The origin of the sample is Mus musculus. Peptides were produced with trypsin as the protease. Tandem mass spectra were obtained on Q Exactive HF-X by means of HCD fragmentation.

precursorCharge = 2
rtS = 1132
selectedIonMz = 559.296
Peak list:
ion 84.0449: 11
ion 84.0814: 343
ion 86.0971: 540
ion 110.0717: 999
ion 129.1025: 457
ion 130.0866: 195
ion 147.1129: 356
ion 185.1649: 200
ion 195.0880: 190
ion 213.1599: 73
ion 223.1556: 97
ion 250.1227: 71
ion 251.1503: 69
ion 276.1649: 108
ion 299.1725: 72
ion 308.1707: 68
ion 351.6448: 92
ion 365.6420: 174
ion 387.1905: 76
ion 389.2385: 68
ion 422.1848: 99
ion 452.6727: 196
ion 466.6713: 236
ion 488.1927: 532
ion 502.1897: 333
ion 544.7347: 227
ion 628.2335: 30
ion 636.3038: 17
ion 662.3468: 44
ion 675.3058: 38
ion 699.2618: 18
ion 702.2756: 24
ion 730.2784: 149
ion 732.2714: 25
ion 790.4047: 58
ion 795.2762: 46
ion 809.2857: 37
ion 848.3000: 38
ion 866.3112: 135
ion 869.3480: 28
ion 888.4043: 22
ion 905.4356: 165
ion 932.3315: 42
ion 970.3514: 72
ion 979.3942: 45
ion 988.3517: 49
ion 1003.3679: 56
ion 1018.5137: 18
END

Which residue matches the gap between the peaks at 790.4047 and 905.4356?
A difference of 115.0309 is observed; it matches aspartate (D), residue mass 115.0269.

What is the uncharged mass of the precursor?
Computed: 1116.577 Da. Method: (m/z − 1.00728) × 2.

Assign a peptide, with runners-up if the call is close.
VLDQEKETR 99%

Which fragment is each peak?
86.0971 -> L/I immonium; 84.0814 -> K-NH3 immonium; 185.1649 -> a2; 905.4356 -> y7; 276.1649 -> y2; 387.1905 -> y6-NH3++; 213.1599 -> b2; 790.4047 -> y6; 662.3468 -> y5; 888.4043 -> y7-NH3; 1018.5137 -> y8; 84.0449 -> E-H2O immonium